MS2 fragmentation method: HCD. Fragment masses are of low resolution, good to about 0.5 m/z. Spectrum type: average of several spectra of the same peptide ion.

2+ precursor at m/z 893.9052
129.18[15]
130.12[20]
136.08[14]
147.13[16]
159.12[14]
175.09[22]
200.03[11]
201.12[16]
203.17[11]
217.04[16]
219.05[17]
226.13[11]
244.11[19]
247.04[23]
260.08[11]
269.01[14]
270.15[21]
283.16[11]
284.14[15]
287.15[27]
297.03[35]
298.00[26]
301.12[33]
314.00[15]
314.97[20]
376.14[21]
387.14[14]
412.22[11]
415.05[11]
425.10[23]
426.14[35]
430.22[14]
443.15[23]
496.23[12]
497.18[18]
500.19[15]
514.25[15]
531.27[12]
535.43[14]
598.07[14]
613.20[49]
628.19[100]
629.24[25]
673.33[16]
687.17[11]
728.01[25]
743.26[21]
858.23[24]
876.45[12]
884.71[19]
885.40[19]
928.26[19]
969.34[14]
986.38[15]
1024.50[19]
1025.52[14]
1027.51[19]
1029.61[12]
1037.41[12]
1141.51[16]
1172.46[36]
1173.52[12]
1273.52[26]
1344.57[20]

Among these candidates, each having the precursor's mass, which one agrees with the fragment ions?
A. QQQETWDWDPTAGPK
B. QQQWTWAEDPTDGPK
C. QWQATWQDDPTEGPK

Candidate C: QWQATWQDDPTEGPK. Matching the b and y ions to the spectrum gives 7 for A, 5 for B and 15 for C.

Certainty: 99%
Assigned peaks:
628.19 y6
1172.46 y10
426.14 b3-NH3
297.03 b2-H2O
301.12 y3
287.15 a2
1273.52 y11
629.24 y6 13C
858.23 y8
443.15 b3
425.10 b3-H2O
743.26 y7
1344.57 y12
314.97 b2
244.11 y2
884.71 p-H2O 2+
497.18 b4-NH3
147.13 y1
1141.51 b9-H2O
514.25 b4
986.38 y9
284.14 y3-NH3
969.34 y9-NH3
430.22 y4
159.12 W immonium
496.23 b4-H2O
1173.52 y10 13C
531.27 y5
226.13 y2-H2O
283.16 y3-H2O
415.05 a3